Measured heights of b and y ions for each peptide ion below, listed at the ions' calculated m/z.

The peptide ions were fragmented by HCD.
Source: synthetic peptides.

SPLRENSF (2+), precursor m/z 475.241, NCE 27
166.086	96	y1
185.092	32	b2
253.118	50	y2
292.164	2	b5++
298.176	4	b3
349.185	27	b6++
367.161	2	y3
392.701	35	b7++
431.725	100	y7++
454.277	15	b4
583.320	15	b5
652.305	32	y5
697.363	78	b6
765.389	78	y6
784.395	89	b7
862.442	17	y7

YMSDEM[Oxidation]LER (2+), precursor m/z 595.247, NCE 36
175.119	45	y1
295.111	18	b2
304.162	8	y2
417.246	12	y3
564.281	12	y4
693.324	25	y5
808.351	15	y6
895.383	100	y7
1026.423	15	y8

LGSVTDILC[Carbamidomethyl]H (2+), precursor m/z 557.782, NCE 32
156.077	56	y1
171.113	36	b2
258.145	40	b3
316.107	63	y2
357.213	3	b4
379.679	3	y6++
429.191	37	y3
458.261	3	b5
542.276	20	y4
573.288	5	b6
657.302	33	y5
686.372	5	b7
758.350	100	y6
857.419	16	y7
944.451	21	y8
1001.472	39	y9

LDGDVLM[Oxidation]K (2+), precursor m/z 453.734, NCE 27
147.113	6	y1
229.118	49	b2
286.140	3	b3
294.148	18	y2
311.167	2	y5++
401.167	4	b4
407.232	18	y3
500.235	4	b5
506.301	20	y4
621.328	6	y5
678.349	92	y6
793.376	100	y7

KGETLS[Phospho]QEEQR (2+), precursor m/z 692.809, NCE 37
175.119	82	y1
186.124	31	b2
303.178	100	y2
315.166	41	b3
432.220	42	y3
529.298	25	b5
561.263	37	y4
689.321	51	y5

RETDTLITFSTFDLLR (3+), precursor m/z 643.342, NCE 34
175.119	13	y1
288.203	5	y2
302.140	2	b5++
332.195	2	y5++
358.682	3	b6++
401.287	19	y3
415.224	2	b7++
465.748	13	b8++
502.226	13	b4
516.314	15	y4
603.273	40	b5
663.382	28	y5
716.357	100	b6
764.430	29	y6
829.441	41	b7
851.462	66	y7
886.459	6	y15++
930.489	18	b8
998.531	32	y8
1077.557	4	b9
1099.578	36	y9
1212.662	4	y10

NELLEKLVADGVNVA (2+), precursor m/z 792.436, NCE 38
189.123	18	y2
244.093	100	b2
303.166	5	y3
357.177	83	b3
470.261	19	b4
599.304	16	b5
727.398	11	b6
840.483	36	b7
939.551	25	b8
985.568	6	y10
1010.588	10	b9
1125.615	7	b10
1182.636	15	b11

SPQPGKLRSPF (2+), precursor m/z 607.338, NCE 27
166.086	3	y1
185.092	7	b2
263.139	5	y2
313.151	11	b3
350.171	2	y3
432.756	2	b8++
451.266	19	y8++
515.296	11	y9++
524.799	2	b10++
563.822	17	y10++
595.320	2	b6
619.356	7	y5
747.451	2	y6
804.473	7	y7
864.505	2	b8
901.525	100	y8
951.537	2	b9
1029.584	10	y9

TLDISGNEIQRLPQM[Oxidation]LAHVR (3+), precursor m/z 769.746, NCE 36
175.119	20	y1
215.139	55	b2
274.187	4	y2
330.166	100	b3
411.246	4	y3
443.250	3	b4
482.283	5	y4
484.261	4	y8++
530.282	2	b5
595.367	6	y5
618.853	4	y10++
682.883	8	y11++
739.425	14	y12++
742.403	2	y6
803.946	7	y13++
860.967	6	y14++
870.461	5	y7
889.478	28	y15++
932.994	61	y16++
967.514	13	y8
989.536	23	y17++
1047.050	44	y18++
1080.598	2	y9

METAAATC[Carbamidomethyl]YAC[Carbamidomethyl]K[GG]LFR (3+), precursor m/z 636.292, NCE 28
175.119	34	y1
261.090	95	b2
322.187	37	y2
362.138	22	b3
419.224	8	y5++
435.271	27	y3
454.742	10	y6++
536.274	7	y7++
616.289	25	y8++
666.813	45	y9++
677.409	31	y4
702.332	48	y10++
737.850	71	y11++
773.369	43	y12++
823.893	100	y13++
837.440	67	y5
888.414	21	y14++
908.477	85	y6
1071.540	64	y7
1231.571	46	y8
1332.619	34	y9
1403.656	15	y10

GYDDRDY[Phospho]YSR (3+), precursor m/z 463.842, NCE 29
175.119	6	y1
221.092	4	b2
262.151	3	y2
425.214	2	y3
470.190	9	y6++
527.703	27	y7++
585.217	100	y8++
666.748	1	y9++
668.244	4	y4
783.271	3	y5

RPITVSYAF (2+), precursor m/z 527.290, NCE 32
166.086	100	y1
237.123	35	y2
254.161	1	b2
327.700	5	b6++
367.245	3	b3
409.232	2	b7++
444.751	2	b8++
468.293	4	b4
567.361	14	b5
654.393	58	b6
817.457	97	b7
888.494	70	b8